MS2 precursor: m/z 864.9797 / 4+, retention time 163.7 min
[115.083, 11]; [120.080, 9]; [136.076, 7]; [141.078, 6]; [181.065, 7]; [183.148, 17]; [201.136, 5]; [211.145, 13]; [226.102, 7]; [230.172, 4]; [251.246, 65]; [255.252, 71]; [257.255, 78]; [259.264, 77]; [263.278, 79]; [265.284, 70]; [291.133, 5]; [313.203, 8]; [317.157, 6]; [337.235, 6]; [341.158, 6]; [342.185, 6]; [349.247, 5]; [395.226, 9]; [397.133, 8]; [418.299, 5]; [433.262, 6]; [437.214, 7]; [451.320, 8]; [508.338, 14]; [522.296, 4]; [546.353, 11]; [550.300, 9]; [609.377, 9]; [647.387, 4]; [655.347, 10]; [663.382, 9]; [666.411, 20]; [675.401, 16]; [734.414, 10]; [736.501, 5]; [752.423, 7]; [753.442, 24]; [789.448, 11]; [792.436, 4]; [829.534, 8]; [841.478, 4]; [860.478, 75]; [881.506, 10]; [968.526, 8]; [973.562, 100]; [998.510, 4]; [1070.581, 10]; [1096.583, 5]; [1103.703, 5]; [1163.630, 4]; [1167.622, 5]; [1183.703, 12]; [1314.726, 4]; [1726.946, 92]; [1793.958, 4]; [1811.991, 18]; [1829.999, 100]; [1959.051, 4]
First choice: (+304.21)-IQENALPLMLAEPPQNLIAQSQSGTGK(+304.21)
Confidence: firm, 99%
Error: -1.3 ppm
Explained intensity: 40%
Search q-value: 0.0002
Protein's organism: Cricetulus griseus
Observed mass: 3455.890 Da
Residues whose order the peaks leave open: P7-L8, L10-A11, P13-I18
Peak assignments:
mz,ion
1829.999,y15
973.562,b6
860.478,b5
753.442,y5
666.411,y4
1811.991,y15-H2O
675.401,b3
508.338,y2
1183.703,b8
789.448,b4
546.353,b2
881.506,y6
655.347,internal PLMLAE
550.300,internal PPQNL
609.377,y3
663.382,internal PPQNLI
968.526,y7
451.320,y1
437.214,internal PPQN
342.185,internal PLM
1096.583,y8
418.299,b1
1167.622,y9
1959.051,y16
1314.726,b9

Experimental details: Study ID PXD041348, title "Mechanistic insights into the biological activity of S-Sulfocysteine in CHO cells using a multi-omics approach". The sample is from Cricetulus griseus. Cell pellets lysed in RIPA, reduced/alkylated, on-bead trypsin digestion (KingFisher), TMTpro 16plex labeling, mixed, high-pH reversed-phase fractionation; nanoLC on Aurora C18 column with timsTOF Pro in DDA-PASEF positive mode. Digestion: trypsin. Instrument used: timsTOF Pro.